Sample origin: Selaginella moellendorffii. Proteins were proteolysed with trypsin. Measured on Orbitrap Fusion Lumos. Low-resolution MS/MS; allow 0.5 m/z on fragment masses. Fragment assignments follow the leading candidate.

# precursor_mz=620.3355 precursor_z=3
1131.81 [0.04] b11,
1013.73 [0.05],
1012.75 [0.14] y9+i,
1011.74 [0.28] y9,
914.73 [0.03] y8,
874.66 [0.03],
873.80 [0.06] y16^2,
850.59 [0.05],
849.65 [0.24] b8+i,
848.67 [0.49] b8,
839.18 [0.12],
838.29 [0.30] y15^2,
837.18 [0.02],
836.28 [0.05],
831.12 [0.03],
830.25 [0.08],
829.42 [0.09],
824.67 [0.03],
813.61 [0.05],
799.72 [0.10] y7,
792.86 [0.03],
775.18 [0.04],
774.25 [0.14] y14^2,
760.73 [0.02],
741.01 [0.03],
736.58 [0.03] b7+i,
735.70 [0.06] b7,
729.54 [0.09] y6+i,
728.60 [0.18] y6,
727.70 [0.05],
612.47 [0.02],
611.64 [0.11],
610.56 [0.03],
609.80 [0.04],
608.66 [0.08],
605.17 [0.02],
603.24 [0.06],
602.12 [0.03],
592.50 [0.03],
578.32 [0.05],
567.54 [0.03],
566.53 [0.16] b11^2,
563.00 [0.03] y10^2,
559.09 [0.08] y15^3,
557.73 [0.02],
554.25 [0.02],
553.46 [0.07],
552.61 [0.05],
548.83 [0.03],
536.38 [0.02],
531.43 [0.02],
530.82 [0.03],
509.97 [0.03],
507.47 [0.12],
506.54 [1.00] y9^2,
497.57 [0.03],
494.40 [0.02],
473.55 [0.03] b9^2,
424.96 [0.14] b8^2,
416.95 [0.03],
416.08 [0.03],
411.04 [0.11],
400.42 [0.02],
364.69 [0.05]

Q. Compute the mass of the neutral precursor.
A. The neutral mass is 1857.985 Da, from (m/z − 1.00728) × 3.

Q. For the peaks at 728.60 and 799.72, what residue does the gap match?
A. The interval measures 71.12 and matches alanine (A), residue mass 71.04.

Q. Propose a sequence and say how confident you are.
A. LAQGDHLLPDAPELIEK, 0.99

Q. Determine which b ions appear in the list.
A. b7, b8, b9 and b11.

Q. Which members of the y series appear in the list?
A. y6, y7, y8, y9, y10, y14, y15 and y16.